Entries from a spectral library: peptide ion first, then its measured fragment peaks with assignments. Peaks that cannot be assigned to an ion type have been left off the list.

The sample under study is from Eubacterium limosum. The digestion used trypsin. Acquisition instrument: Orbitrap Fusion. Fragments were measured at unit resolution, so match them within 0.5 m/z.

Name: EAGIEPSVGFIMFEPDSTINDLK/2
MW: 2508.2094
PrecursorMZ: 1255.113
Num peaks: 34
489.4 92 y4
765.5 125 b8-H2O
783.5 167 b8
790.6 272 y7
970.5 77 b10-NH3
987.7 115 b10
1002.5 999 y9
1003.4 468 y9 isotope
1005.8 990 y18++
1070.5 272 y19++
1082.5 72 b11-H2O
1100.6 227 b11
1101.8 139 b11 isotope
1113.6 234 y10-H2O
1131.6 679 y10
1132.5 109 y10 isotope
1155.4 188 y21++
1231.7 231 b12
1246.1 80 precursor-H2O++
1278.7 447 y11
1279.8 201 y11 isotope
1360.6 172 b13-H2O
1378.8 420 b13
1379.8 304 b13 isotope
1409.8 626 y12
1410.8 616 y12 isotope
1507.8 289 b14
1522.9 363 y13
1523.8 303 y13 isotope
1669.8 87 y14
1671.0 104 y14 isotope
1719.9 82 b16
1727.0 711 y15
1727.9 563 y15 isotope
P(correct): 99%

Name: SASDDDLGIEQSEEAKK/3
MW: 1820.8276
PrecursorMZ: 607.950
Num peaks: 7
549.6 133 y15-H2O+++
560.1 27 y10++
602.2 303 precursor-H2O+++
616.7 20 y11++
731.6 68 y13++
789.2 80 y14++
832.7 999 y15++
P(correct): 99%

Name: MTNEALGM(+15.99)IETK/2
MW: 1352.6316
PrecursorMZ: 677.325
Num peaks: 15
476.3 58 b4
490.2 45 y4
547.2 104 b5
637.3 84 y5
660.3 260 b6
668.0 999 precursor-H2O++
694.3 262 y6
695.3 111 y6 isotope
807.5 150 y7
808.4 90 y7 isotope
847.3 45 b8-NH3
878.4 174 y8
879.5 44 y8 isotope
977.5 67 b9
1106.4 43 b10
P(correct): 99%